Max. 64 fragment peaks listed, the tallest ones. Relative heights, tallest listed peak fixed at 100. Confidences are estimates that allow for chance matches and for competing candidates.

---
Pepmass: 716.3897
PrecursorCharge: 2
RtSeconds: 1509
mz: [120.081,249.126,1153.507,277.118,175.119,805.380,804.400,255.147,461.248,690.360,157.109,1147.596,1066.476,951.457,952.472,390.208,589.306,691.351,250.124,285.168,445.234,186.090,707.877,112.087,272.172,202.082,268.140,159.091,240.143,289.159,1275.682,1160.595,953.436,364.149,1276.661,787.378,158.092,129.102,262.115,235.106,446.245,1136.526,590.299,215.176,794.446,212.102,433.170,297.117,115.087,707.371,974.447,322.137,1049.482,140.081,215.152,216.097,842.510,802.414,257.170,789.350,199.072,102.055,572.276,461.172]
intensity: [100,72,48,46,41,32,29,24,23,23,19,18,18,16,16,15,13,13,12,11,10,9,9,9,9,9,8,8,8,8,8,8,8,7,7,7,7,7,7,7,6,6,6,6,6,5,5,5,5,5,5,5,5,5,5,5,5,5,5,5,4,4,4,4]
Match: RQPFTATITGSPR (probable)
Molecular formula: C62H102N20O19 | Matched intensity: 33% | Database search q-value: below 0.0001 | Source protein: 5-methyltetrahydropteroyltriglutamate--homocysteine methyltransferase (metE, P9WK07) | Taxon: Mycobacterium tuberculosis | Precursor neutral mass: 1430.765 Da
Annotation: 112.087 = immonium R-NH3 | 120.081 = immonium F | 157.109 = y1-H2O+ | 158.092 = y1-NH3+ | 175.119 = y1+ | 255.147 = y2-NH3+ | 257.170 = a2+ | 268.140 = b2-NH3+ | 272.172 = y2+ | 285.168 = b2+ | 707.371 = parent-H2O++ | 707.877 = parent-NH3++ | 802.414 = b7+ | 1147.596 = y11+ | 1160.595 = b11+ | 1275.682 = y12+

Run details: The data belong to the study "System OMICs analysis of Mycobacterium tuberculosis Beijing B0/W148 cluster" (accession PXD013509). The biological source of the sample is Mycobacterium tuberculosis. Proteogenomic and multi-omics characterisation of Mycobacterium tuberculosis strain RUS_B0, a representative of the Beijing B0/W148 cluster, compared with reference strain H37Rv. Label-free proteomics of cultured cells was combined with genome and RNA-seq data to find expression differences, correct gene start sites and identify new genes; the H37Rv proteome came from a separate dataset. Recorded for this sample: material: cells; medium: Middlebrook 7H9 with OADC; extract: whole-cell lysate, in-gel trypsin digest. Digestion protease: trypsin. Tandem mass spectra were obtained on Q Exactive.